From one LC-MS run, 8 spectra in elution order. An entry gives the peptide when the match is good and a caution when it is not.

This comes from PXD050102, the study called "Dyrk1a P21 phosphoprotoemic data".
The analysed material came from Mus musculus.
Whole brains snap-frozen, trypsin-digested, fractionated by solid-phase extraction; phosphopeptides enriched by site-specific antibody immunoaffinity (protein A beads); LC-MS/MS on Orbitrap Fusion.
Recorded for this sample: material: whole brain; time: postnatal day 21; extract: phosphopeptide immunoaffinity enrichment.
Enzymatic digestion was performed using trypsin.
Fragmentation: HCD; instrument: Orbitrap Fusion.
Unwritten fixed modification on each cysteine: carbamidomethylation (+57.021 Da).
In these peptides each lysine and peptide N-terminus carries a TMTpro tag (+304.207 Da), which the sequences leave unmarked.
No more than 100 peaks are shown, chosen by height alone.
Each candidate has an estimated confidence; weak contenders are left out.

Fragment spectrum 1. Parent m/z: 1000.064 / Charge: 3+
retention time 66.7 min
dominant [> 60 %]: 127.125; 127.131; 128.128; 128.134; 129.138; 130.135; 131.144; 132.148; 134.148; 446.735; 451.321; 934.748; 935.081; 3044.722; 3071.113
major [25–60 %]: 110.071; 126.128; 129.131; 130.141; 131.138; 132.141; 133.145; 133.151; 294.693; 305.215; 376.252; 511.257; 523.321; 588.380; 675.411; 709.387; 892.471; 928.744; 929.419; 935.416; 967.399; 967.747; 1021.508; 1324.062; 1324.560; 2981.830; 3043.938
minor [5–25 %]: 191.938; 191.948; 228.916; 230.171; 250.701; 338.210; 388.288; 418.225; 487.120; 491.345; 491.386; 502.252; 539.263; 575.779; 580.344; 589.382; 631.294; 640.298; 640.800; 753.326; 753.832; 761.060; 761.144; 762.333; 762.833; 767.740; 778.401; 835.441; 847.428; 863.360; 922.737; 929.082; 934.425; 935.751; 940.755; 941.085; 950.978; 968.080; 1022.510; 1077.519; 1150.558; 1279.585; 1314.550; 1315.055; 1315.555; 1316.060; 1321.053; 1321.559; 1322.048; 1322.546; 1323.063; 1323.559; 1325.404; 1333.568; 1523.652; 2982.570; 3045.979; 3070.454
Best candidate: AFGES(ph)S(ph)TESDEDEEEGCSHK
Probability correct: 40%
Other contenders: AFGES(ph)STES(ph)DEDEEEGCSHK - 20%; AFGES(ph)ST(ph)ESDEDEEEGCSHK - 15%; AFGESS(ph)TES(ph)DEDEEEGCSHK - 10%
Peak assignments for the leading candidate: 110.071 Imm-H, 126.128 reporter, 127.125 reporter, 127.131 reporter, 128.128 reporter, 128.134 reporter, 129.131 reporter, 129.138 reporter, 130.135 reporter, 130.141 reporter, 131.138 reporter, 131.144 reporter, 132.141 reporter, 132.148 reporter, 133.145 reporter, 133.151 reporter, 134.148 reporter, 294.693 y2++, 305.215 tag ion, 338.210 y3++, 376.252 b1, 418.225 y4++, 446.735 y5++, 451.321 y1, 502.252 y6-H2O++, 511.257 y6++, 523.321 b2, 575.779 y7++, 580.344 b3, 588.380 y2, 589.382 y2 13C, 631.294 y8-H2O++, 640.298 y8++, 640.800 y8++ 13C, 675.411 y3, 709.387 b4, 753.326 y10-H2O++, 753.832 y10-H2O++ 13C, 762.333 y10++, 762.833 y10++ 13C, 778.401 b5-H3PO4, 835.441 y4, 863.360 y12++, 892.471 y5, 967.399 precursor-H3PO4+++, 1021.508 y6, 1022.510 y6 13C, 1150.558 y7, 1279.585 y8, 1523.652 y10

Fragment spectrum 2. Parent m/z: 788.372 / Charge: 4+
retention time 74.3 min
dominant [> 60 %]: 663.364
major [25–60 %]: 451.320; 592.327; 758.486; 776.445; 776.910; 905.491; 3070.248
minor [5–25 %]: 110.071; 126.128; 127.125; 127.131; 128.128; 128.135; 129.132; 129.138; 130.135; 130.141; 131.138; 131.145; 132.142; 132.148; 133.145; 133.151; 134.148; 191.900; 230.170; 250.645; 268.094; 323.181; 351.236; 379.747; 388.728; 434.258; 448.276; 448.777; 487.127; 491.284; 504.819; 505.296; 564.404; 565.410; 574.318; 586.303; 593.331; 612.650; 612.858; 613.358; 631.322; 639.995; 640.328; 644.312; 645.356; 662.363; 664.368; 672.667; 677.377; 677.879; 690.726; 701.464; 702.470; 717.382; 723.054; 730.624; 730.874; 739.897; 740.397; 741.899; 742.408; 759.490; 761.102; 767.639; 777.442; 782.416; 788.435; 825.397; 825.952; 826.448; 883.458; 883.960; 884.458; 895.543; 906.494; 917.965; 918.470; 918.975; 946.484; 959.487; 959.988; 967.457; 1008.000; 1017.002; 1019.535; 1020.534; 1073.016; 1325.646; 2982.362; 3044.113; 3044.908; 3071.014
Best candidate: EASALENTS(ph)DVS(ph)EESEIHGHLK
Probability correct: 99%
Peak assignments: 110.071 Imm-H, 126.128 reporter, 127.125 reporter, 127.131 reporter, 128.128 reporter, 128.135 reporter, 129.132 reporter, 129.138 reporter, 130.135 reporter, 130.141 reporter, 131.138 reporter, 131.145 reporter, 132.142 reporter, 132.148 reporter, 133.145 reporter, 133.151 reporter, 134.148 reporter, 351.236 y3++, 379.747 y4++, 434.258 b1, 448.276 y5++, 448.777 y5++ 13C, 451.320 y1, 504.819 y6++, 505.296 b2, 564.404 y2, 565.410 y2 13C, 574.318 b3-H2O, 592.327 b3, 593.331 b3 13C, 612.858 y8++, 613.358 y8++ 13C, 645.356 b4-H2O, 663.364 b4, 664.368 b4 13C, 677.377 y9++, 677.879 y9++ 13C, 701.464 y3, 702.470 y3 13C, 741.899 y10++, 742.408 y10++ 13C, 758.486 y4, 759.490 y4 13C, 776.445 b5, 777.442 b5 13C, 825.397 y11++, 883.458 y13-H3PO4++, 883.960 y13-H3PO4++ 13C, 884.458 y13-H3PO4++ 13C2, 895.543 y5, 905.491 b6, 906.494 b6 13C, 1019.535 b7, 1020.534 b7 13C

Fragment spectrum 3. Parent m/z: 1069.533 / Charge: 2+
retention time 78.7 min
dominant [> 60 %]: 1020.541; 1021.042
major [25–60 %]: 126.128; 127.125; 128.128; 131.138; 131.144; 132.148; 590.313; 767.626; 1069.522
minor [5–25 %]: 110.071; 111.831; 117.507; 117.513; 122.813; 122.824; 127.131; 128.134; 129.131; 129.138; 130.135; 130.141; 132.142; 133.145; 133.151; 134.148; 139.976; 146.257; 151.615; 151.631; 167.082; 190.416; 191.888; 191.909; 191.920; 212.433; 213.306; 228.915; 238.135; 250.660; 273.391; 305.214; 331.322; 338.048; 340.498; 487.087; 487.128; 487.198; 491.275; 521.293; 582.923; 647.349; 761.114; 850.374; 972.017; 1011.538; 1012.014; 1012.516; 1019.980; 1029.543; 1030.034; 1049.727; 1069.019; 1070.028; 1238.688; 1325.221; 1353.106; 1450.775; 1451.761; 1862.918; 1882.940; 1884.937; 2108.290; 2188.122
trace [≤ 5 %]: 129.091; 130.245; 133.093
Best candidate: SES(ph)PDLILHDSGVSAAR
Probability correct: 85%
Peak assignments: 110.071 Imm-H, 126.128 reporter, 127.125 reporter, 127.131 reporter, 128.128 reporter, 128.134 reporter, 129.131 reporter, 129.138 reporter, 130.135 reporter, 130.141 reporter, 131.138 reporter, 131.144 reporter, 132.142 reporter, 132.148 reporter, 133.145 reporter, 133.151 reporter, 134.148 reporter, 305.214 tag ion, 521.293 b2, 590.313 b3-H3PO4, 647.349 y7, 1020.541 precursor-H3PO4++, 1021.042 precursor-H3PO4++ 13C, 1069.522 precursor++, 1070.028 precursor++ 13C, 1238.688 y12, 1450.775 y14

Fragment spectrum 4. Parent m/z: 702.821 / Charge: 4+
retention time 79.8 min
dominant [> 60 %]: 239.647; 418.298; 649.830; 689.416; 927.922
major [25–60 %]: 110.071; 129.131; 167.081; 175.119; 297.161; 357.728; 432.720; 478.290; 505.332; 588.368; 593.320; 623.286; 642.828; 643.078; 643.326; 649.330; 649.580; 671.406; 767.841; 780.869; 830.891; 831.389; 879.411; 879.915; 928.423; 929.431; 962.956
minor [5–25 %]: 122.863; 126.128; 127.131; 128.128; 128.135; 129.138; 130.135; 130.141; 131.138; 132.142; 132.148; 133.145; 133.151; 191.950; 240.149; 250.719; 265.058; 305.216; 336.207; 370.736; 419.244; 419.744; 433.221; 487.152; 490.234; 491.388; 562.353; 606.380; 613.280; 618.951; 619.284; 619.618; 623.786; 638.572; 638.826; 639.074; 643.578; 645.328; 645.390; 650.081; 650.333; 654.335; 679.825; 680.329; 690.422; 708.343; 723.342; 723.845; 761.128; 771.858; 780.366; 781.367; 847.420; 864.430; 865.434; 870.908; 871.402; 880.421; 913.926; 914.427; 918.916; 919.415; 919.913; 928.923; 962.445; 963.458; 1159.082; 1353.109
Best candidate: LSTT(ph)PS(ph)PTNSLHEDGVDDFRR
Probability correct: 98%
Peak assignments: 110.071 Imm-H, 126.128 reporter, 127.131 reporter, 128.128 reporter, 128.135 reporter, 129.131 reporter, 129.138 reporter, 130.135 reporter, 130.141 reporter, 131.138 reporter, 132.142 reporter, 132.148 reporter, 133.145 reporter, 133.151 reporter, 175.119 y1, 239.647 y3++, 240.149 y3++ 13C, 265.058 int(PS(ph)), 297.161 y4++, 305.216 tag ion, 418.298 b1, 432.720 y7++, 433.221 y7++ 13C, 478.290 y3, 490.234 y8++, 505.332 b2, 588.368 b3-H2O, 593.320 y4, 606.380 b3, 623.286 y10++, 623.786 y10++ 13C, 679.825 y11++, 680.329 y11++ 13C, 689.416 b4-H3PO4, 690.422 b4-H3PO4 13C, 708.343 y5, 723.342 y12++, 723.845 y12++ 13C, 771.858 y13-NH3++, 780.366 y13++, 780.869 y13++ 13C, 781.367 y13++ 13C2, 830.891 y14++, 831.389 y14++ 13C, 864.430 y7, 865.434 y7 13C, 870.908 y15-NH3++, 871.402 y15-NH3++ 13C, 879.411 y15++, 879.915 y15++ 13C, 880.421 y15++ 13C2, 913.926 y16-H3PO4++, 914.427 y16-H3PO4++ 13C, 962.445 y8-NH3

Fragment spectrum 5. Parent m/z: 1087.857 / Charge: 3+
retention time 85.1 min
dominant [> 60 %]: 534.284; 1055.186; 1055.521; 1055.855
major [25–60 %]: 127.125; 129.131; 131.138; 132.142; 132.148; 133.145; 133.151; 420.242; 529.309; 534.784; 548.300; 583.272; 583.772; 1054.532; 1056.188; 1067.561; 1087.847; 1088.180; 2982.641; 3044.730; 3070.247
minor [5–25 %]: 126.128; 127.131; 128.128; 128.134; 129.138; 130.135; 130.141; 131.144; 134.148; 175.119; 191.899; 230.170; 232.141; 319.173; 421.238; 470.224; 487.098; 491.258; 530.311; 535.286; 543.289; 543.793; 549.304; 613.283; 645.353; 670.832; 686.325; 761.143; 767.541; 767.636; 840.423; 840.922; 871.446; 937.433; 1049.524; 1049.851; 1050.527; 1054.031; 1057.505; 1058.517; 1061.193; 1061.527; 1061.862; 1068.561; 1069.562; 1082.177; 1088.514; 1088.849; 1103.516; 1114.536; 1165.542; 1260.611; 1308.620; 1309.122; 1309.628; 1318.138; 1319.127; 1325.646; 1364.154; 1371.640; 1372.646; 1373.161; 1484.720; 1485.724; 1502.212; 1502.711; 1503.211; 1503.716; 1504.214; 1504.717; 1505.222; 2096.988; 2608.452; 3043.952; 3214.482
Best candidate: DQPPEADGQELPLEASDPESRS(ph)PLSGR
Probability correct: 85%
Peak assignments: 126.128 reporter, 127.125 reporter, 127.131 reporter, 128.128 reporter, 128.134 reporter, 129.131 reporter, 129.138 reporter, 130.135 reporter, 130.141 reporter, 131.138 reporter, 131.144 reporter, 132.142 reporter, 132.148 reporter, 133.145 reporter, 133.151 reporter, 134.148 reporter, 175.119 y1, 232.141 y2, 319.173 y3, 420.242 b1, 421.238 y8-H3PO4++, 470.224 y8++, 529.309 y5, 530.311 y5 13C, 534.284 y10-H3PO4++, 534.784 y10-H3PO4++ 13C, 535.286 y10-H3PO4++ 13C2, 548.300 b2, 549.304 b2 13C, 583.272 y10++, 583.772 y10++ 13C, 613.283 int(PLEASD), 645.353 b3, 670.832 y13-H3PO4++, 840.423 y16-H3PO4++, 840.922 y16-H3PO4++ 13C, 871.446 b5, 937.433 y17-NH3++, 1054.031 y20-H3PO4++, 1054.532 y20-H3PO4++ 13C, 1055.186 precursor-H3PO4+++, 1055.521 precursor-H3PO4+++ 13C, 1055.855 precursor-H3PO4+++ 13C2, 1056.188 precursor-H3PO4+++ 13C3, 1057.505 b7, 1058.517 b7 13C, 1067.561 y10-H3PO4, 1068.561 y10-H3PO4 13C, 1069.562 y10-H3PO4 13C2, 1082.177 precursor-NH3+++, 1087.847 precursor+++, 1088.180 precursor+++ 13C, 1088.514 precursor+++ 13C2, 1088.849 precursor+++ 13C3, 1114.536 b8, 1165.542 y10, 1308.620 y25-H3PO4++, 1309.122 y25-H3PO4++ 13C, 1309.628 y25-H3PO4++ 13C2, 1318.138 b22-H3PO4++, 1371.640 b10, 1372.646 b10 13C, 1484.720 b11, 1485.724 b11 13C, 2096.988 b17

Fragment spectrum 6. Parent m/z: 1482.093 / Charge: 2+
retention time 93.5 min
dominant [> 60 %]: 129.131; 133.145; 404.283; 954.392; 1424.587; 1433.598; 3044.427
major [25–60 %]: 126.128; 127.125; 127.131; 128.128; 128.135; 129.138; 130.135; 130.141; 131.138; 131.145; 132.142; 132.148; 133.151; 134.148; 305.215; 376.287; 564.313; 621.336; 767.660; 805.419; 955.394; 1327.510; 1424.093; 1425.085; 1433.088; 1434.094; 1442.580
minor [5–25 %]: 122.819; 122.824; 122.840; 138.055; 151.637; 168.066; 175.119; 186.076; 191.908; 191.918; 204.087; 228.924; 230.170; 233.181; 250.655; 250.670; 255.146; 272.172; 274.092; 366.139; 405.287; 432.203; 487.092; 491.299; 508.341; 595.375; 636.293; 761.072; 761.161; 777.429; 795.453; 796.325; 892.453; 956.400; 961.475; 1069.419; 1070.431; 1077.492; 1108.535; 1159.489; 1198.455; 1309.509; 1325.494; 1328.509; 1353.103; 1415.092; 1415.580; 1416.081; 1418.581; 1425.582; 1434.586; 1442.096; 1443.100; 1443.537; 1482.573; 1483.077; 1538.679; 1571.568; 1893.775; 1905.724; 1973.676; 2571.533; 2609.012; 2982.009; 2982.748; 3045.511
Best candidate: VCGPSSS(ph)FGEEDEEDSACGFCPR
Probability correct: 85%
Peak assignments: 126.128 reporter, 127.125 reporter, 127.131 reporter, 128.128 reporter, 128.135 reporter, 129.131 reporter, 129.138 reporter, 130.135 reporter, 130.141 reporter, 131.138 reporter, 131.145 reporter, 132.142 reporter, 132.148 reporter, 133.145 reporter, 133.151 reporter, 134.148 reporter, 175.119 y1, 255.146 y2-NH3, 272.172 y2, 305.215 tag ion, 376.287 a1, 404.283 b1, 405.287 b1 13C, 432.203 y3, 564.313 b2, 621.336 b3, 636.293 y5, 777.429 a5, 796.325 y6, 805.419 b5, 892.453 b6, 954.392 y8, 955.394 y8 13C, 956.400 y8 13C2, 961.475 b7-H3PO4, 1069.419 y9, 1070.431 y9 13C, 1108.535 b8-H3PO4, 1198.455 y10, 1327.510 y11, 1328.509 y11 13C, 1433.088 precursor-H3PO4++, 1433.598 precursor-H3PO4++ 13C, 1434.094 precursor-H3PO4++ 13C2, 1434.586 precursor-H3PO4++ 13C3, 1538.679 b12-H3PO4, 1571.568 y13

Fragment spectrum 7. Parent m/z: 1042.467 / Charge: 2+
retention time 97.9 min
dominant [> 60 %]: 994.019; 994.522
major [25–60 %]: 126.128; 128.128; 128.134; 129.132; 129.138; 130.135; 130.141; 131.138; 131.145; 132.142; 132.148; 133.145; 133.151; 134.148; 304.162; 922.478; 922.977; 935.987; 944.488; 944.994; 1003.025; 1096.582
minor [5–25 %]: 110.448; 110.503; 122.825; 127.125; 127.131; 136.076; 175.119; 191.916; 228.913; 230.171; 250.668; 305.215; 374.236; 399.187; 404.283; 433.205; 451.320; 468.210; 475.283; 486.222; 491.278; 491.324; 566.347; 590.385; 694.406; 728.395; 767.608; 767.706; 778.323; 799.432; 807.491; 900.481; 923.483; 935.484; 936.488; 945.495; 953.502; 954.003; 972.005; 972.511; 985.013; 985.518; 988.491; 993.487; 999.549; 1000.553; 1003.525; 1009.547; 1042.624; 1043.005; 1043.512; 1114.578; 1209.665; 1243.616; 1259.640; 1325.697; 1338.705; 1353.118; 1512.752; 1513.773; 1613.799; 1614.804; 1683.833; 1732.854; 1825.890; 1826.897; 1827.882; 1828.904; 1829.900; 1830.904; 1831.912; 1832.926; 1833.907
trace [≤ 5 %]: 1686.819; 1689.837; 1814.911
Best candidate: VSVGNLS(ph)VTS(ph)QDEER
Probability correct: 55%
Other contenders: VSVGNLS(ph)VT(ph)SQDEER - 20%; VSVGNLSVT(ph)S(ph)QDEER - 10%
Peak assignments for the leading candidate: 126.128 reporter, 127.125 reporter, 127.131 reporter, 128.128 reporter, 128.134 reporter, 129.132 reporter, 129.138 reporter, 130.135 reporter, 130.141 reporter, 131.138 reporter, 131.145 reporter, 132.142 reporter, 132.148 reporter, 133.145 reporter, 133.151 reporter, 134.148 reporter, 175.119 y1, 304.162 y2, 305.215 tag ion, 404.283 b1, 433.205 y3, 590.385 b3, 993.487 precursor-H3PO4++

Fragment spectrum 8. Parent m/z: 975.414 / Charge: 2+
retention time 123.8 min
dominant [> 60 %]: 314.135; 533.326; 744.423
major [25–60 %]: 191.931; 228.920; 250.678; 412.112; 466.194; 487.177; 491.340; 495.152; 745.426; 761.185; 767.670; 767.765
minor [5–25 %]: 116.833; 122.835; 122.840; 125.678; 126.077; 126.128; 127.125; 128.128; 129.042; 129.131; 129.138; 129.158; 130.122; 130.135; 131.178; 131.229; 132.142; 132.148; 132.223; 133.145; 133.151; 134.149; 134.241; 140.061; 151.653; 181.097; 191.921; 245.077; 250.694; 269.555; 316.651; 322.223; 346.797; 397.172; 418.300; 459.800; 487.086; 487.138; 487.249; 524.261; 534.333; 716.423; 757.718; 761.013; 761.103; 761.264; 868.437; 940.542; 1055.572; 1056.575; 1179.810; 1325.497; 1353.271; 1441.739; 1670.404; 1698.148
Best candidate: IDPNPVDSQST(ph)PS(ph)E
Probability correct: 65%
Other contenders: IDPNPVDS(ph)QSTPS(ph)E - 25%; IDPNPVDSQS(ph)TPS(ph)E - 10%
Peak assignments for the leading candidate: 126.128 reporter, 127.125 reporter, 128.128 reporter, 129.131 reporter, 129.138 reporter, 130.135 reporter, 132.142 reporter, 132.148 reporter, 133.145 reporter, 133.151 reporter, 134.149 reporter, 314.135 y3-H3PO4, 412.112 y3, 418.300 b1, 495.152 y4-H3PO4, 533.326 b2, 534.333 b2 13C, 716.423 a4, 744.423 b4, 745.426 b4 13C, 940.542 b6, 1055.572 b7, 1056.575 b7 13C